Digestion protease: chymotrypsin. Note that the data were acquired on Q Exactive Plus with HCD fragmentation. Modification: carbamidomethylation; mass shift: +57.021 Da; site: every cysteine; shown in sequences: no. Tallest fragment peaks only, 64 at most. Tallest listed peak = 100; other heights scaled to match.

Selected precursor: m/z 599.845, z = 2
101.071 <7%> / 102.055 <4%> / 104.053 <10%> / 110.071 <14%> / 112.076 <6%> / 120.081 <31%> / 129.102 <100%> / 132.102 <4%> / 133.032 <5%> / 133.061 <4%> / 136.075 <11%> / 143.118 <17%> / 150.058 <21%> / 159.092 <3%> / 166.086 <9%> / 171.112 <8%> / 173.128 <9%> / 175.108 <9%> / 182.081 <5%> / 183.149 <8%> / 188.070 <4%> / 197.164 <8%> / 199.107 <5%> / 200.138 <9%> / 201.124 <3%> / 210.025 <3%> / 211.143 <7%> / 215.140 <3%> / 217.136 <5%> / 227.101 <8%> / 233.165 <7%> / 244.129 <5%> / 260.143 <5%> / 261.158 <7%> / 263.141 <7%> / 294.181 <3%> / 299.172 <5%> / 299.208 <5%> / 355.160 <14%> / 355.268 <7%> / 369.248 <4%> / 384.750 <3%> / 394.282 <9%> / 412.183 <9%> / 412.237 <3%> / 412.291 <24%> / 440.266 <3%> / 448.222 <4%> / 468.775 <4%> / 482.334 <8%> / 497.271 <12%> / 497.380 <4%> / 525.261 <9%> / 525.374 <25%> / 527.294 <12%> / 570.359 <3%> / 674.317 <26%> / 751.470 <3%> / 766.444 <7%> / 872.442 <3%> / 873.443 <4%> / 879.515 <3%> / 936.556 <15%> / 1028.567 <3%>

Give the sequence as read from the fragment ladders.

With a charge of 2+, the precursor at m/z 599.845 amounts to 1197.675 Da as a neutral molecule.

y series, reading in from the C-terminus, initial value water plus a proton (19.018):
y1 150.058: +131.040 = M
y2 263.141: +113.083 = L/I
y4 448.222: +185.081 = a gap (could be A + N, or G + Q, in either order)
y6 674.317: +226.095 = a gap (could be E + P, in either order)
y? 1028.567: +354.250 = an open gap
Mass difference, last y ion to MH+: 170.12 = a gap (could be A + V, or G + L/I, in either order)

b ladder, read from the N-terminal end, beginning with a proton (1.007):
b2 171.112: +170.105 = a gap (could be A + V, or G + L/I, in either order)
b3 299.208: +128.096 = K
b4 412.291: +113.083 = L/I
b5 525.374: +113.083 = L/I
b7 751.470: +226.096 = a gap (could be E + P, in either order)
b8 879.515: +128.045 = Q
b9 936.556: +57.041 = G
Last b ion to whole peptide (MH+, less water): 244.12 = a gap (could be F + P, or L/I + M, in either order)

The steps fix [170.105]KLL[226.096]QGLM, where a mass stands for residues that they leave open. Leu and Ile weigh the same, so both are written L.

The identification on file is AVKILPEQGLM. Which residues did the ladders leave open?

Gap 170.105 -> AV (170.106)
Gap 226.096 -> PE (226.095)
The whole peptide comes to 1197.679 Da, against 1197.675 measured.

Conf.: 99%
Fragment ions:
  150.06 y1
  263.14 y2
  448.22 y4
  674.32 y6
  1028.57 y9
  171.11 b2
  299.21 b3
  412.29 b4
  525.37 b5
  751.47 b7
  879.52 b8
  440.27 b8 2+
  936.56 b9
  468.78 b9 2+
  394.28 b4-H2O
  143.12 a2
  497.38 a5
  299.17 internal QGL
  355.16 internal PEQ
  355.27 internal KIL
  412.18 internal PEQG
  525.26 internal PEQGL
  101.07 immonium Q
  102.06 immonium E
  104.05 immonium M